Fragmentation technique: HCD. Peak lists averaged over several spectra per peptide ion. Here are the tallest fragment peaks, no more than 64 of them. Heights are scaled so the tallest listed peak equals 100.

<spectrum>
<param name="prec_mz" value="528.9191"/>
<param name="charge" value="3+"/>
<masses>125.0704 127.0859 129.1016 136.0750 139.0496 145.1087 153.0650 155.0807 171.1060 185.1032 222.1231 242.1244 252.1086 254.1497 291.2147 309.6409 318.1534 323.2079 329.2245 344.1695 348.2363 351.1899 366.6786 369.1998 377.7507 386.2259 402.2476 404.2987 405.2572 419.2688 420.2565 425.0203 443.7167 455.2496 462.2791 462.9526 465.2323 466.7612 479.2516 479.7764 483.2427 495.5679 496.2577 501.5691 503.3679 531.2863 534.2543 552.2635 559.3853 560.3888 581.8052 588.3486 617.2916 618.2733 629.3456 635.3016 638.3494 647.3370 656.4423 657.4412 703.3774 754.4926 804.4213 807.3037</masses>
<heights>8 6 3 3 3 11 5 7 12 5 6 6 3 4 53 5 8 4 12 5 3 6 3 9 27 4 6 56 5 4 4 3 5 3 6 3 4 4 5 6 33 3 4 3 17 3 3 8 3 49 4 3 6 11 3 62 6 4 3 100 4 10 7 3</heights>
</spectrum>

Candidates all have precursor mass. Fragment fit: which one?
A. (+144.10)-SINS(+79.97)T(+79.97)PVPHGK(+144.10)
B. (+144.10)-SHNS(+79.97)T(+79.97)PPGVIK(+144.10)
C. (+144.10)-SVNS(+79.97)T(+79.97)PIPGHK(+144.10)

The answer is B, (+144.10)-SHNS(+79.97)T(+79.97)PPGVIK(+144.10). Matches among the b and y ions: 3 for A, 12 for B and 1 for C.

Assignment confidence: 99%
Peak labels: 291.2147 y1+, 404.2987 y2+, 503.3679 y3+, 560.3888 y4+, 657.4412 y5+, 329.2245 y5++, 754.4926 y6+, 377.7507 y6++, 369.1998 b2+, 185.1032 b2++, 483.2427 b3+, 242.1244 b3++, 419.2688 y7-H3PO4++, 351.1899 b2-H2O+, 465.2323 b3-H2O+, 552.2635 b4-H3PO4+, 455.2496 a3+, 496.2577 p-H3PO4+++, 127.0859 internal PG-CO, 155.0807 internal PG, 252.1086 internal HN, 254.1497 internal PGV, 145.1087 cleaved tag